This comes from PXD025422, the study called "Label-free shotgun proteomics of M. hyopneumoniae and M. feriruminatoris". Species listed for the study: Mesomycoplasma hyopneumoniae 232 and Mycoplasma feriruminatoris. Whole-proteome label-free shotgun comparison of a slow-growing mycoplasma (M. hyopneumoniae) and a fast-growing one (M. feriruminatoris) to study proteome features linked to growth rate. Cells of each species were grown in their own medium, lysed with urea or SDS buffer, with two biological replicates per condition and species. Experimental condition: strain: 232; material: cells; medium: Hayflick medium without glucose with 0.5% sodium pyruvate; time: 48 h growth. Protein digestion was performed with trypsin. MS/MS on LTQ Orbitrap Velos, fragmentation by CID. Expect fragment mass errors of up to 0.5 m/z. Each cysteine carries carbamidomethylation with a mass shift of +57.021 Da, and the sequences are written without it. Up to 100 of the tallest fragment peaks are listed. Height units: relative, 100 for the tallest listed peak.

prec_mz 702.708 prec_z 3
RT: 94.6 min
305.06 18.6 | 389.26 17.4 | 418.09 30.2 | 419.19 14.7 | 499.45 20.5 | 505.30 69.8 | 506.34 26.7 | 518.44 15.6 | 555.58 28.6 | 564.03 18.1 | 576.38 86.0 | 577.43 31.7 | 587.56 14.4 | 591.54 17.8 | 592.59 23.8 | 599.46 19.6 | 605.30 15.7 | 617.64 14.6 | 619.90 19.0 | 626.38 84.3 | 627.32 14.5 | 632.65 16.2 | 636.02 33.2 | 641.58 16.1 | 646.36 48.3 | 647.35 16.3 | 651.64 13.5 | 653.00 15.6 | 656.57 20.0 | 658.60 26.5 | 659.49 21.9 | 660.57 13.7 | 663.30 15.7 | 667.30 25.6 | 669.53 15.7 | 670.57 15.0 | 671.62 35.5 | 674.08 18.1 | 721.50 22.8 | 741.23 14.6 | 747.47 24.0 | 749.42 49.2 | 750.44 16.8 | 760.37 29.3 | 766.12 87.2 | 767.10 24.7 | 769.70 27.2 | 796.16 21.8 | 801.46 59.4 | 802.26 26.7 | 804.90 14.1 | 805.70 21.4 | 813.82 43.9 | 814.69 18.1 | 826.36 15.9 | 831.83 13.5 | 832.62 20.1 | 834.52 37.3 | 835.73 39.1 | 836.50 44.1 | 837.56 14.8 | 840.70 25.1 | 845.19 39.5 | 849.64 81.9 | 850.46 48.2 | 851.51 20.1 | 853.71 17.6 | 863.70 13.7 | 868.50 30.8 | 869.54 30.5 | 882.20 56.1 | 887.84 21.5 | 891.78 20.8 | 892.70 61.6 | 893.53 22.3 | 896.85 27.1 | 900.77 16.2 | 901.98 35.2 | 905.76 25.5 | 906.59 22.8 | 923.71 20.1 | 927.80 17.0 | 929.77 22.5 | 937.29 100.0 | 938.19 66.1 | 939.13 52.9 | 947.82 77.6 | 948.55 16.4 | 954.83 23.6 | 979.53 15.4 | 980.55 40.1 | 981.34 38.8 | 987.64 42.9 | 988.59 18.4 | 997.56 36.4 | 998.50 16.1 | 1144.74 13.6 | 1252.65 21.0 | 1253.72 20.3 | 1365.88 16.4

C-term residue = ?
Lysine [K].

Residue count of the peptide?
Length: 22 residues.

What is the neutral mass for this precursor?
2105.102 Da, i.e. (m/z − 1.00728) × 3.

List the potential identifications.
IVIGGGNSAVEEGSFLASIASK
Confidence: almost certain, 99%

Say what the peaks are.
y3 at 305.06 | b11(2+) at 499.45 | y5 at 505.30 | y5 iso1 at 506.34 | y11(2+) at 555.58 | b12(2+) at 564.03 | y6 at 576.38 | y6 iso1 at 577.43 | b13(2+) at 592.59 | y12(2+) at 619.90 | b14(2+) at 636.02 | y13(2+) at 669.53 | b16(2+) at 766.12 | b17(2+) at 801.46 | y16(2+) at 805.70 | y8 at 836.50 | y8 iso1 at 837.56 | b18(2+) at 845.19 | b10 at 868.50 | b19-H2O(2+) at 892.70 | b20(2+) at 937.29 | y20(2+) at 947.82 | b11-H2O at 979.53 | y10 at 980.55 | b11 at 997.56 | b11 iso1 at 998.50 | b14-H2O at 1252.65 | b14-H2O iso1 at 1253.72

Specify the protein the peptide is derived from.
Thioredoxin reductase (trxB, Q601C1, Mesomycoplasma hyopneumoniae), residues 149 to 170.